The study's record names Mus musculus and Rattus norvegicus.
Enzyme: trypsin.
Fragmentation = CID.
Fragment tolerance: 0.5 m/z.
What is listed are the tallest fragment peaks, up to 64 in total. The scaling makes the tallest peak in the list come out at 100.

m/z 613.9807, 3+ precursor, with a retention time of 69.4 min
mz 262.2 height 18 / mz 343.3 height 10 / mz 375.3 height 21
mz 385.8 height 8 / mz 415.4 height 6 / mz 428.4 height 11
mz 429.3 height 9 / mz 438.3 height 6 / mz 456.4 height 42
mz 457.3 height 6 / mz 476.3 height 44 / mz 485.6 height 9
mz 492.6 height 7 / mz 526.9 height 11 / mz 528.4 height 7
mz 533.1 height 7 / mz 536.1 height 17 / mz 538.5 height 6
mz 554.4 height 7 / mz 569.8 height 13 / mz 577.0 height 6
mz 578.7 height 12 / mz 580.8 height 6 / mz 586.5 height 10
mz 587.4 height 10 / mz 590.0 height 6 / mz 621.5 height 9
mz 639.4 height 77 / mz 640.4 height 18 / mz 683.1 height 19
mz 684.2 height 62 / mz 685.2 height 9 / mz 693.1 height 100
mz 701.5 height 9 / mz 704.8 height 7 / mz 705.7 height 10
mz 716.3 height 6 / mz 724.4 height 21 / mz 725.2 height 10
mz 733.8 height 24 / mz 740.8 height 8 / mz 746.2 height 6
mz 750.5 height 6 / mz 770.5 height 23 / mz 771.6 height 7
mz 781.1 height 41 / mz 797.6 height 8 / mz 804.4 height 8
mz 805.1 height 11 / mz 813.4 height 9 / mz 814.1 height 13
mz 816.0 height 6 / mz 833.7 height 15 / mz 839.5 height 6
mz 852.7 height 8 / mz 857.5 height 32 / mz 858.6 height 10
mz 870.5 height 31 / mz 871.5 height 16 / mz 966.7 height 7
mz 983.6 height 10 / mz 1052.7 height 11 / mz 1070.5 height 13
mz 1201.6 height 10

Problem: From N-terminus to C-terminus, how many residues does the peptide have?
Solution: A total of 17 residues.

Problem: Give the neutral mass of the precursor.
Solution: Multiplying (m/z − 1.00728) by 3 gives a neutral mass of 1838.920 Da.

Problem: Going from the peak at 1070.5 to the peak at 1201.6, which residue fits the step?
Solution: gap=131.1; residue=methionine (M); residue mass=131.0

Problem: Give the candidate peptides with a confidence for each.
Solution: ITGAIPMGELSMYTLSR [99%]

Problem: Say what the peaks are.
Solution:
- y12++, 693.1
- y5+, 639.4
- y4+, 476.3
- b5+, 456.4
- b15-H2O++, 781.1
- y7+, 857.5
- b9+, 870.5
- b14++, 733.8
- y6+, 770.5
- y3+, 375.3
- b14-H2O++, 724.4
- b13++, 683.1
- y5+ M+1, 640.4
- y2+, 262.2
- b11++, 536.1
- b9+ M+1, 871.5
- b16++, 833.7
- b11+, 1070.5
- y10++, 578.7
- a5+, 428.4
- b11-H2O++, 526.9
- b10+, 983.6
- y7+ M+1, 858.6
- b12+, 1201.6
- b4+, 343.3
- y8++, 485.6
- y15++, 813.4
- y6++, 385.8
- y15-H2O++, 804.4
- y6+ M+1, 771.6
- b10++, 492.6
- b5-H2O+, 438.3
- b5+ M+1, 457.3
- y7-H2O+, 839.5

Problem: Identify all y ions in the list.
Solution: y2, y3, y4, y5, y6, y7, y8, y10, y12 and y15.

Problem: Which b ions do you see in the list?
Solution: b4, b5, b9, b10, b11, b12, b13, b14 and b16.

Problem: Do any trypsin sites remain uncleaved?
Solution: There are none.